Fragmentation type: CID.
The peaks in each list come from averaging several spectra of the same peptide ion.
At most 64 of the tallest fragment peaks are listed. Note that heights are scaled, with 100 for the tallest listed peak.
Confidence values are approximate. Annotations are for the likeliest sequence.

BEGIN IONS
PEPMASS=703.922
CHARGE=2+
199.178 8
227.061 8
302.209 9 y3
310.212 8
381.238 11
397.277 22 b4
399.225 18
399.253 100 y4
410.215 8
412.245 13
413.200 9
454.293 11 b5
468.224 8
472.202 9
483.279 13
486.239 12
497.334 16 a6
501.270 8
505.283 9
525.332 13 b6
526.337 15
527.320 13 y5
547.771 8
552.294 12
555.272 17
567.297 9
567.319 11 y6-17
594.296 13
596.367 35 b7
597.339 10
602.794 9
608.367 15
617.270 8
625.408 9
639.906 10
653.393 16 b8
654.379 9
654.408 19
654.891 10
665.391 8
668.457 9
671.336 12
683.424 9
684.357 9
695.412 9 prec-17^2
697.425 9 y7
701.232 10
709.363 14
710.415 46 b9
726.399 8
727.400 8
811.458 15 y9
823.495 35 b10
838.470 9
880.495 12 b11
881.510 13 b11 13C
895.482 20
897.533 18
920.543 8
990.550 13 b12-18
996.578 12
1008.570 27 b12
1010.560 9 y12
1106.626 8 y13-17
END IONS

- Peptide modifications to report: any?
  None to report.

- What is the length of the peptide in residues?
  16 amino acid residues.

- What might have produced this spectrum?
  VALLGAAGGIGQPLGL
How sure: almost certain